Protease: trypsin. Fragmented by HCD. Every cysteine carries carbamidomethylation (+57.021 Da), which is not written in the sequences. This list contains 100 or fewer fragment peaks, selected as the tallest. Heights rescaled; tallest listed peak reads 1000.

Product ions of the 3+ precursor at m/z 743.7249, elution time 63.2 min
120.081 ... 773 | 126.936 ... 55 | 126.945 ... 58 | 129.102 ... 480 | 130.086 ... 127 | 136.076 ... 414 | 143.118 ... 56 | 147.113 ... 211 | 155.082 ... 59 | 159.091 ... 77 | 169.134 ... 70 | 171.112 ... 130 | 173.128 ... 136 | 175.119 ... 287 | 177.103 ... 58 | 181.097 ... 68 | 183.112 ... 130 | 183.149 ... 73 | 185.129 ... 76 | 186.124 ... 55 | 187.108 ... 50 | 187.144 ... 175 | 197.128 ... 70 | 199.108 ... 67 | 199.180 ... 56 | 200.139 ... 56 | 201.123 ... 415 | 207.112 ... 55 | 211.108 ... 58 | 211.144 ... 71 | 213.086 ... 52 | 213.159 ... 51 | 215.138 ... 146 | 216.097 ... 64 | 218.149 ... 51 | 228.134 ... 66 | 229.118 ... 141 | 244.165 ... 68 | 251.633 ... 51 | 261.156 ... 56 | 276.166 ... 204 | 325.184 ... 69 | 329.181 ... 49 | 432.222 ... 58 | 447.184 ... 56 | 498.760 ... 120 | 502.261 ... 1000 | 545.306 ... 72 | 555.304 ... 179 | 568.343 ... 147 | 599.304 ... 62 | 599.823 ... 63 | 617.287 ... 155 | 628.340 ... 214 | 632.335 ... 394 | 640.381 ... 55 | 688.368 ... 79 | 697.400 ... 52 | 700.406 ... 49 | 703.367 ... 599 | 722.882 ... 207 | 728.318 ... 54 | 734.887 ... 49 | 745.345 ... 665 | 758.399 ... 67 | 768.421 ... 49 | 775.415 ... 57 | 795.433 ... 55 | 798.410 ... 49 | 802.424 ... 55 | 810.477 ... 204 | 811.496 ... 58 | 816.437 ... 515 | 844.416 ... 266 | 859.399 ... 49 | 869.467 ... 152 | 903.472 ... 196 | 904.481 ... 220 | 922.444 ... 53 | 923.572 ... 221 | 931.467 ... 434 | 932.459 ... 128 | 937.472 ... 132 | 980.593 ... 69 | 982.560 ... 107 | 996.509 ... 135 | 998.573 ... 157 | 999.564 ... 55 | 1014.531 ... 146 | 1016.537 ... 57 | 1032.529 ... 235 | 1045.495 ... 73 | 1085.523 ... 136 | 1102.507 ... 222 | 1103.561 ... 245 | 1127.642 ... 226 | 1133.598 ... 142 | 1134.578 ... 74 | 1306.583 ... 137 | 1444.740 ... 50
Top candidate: GKGNLGLGLIGFGNSVQDPETR (confidence 0.99)
Error: -0.9 ppm
Backbone bonds with an ion: 14 of 21
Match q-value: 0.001
Termini: one end was not made by the enzyme
Residues the ladder does not order: G1-K2, G3-L7, N14-S15, P19-E20
Fragment ions:
502.261  y4
120.081  immonium F
745.345  y6
175.119  y1
844.416  y7
1127.642  b12
1102.507  y10
923.572  b10
904.481  b19-NH3^2
276.166  y2
810.477  b9
617.287  y5
1306.583  y12
1045.495  y9
980.593  b11
228.134  int. GLG
186.124  b2
640.381  b7
728.318  y6-NH3
697.400  b8
251.633  y4^2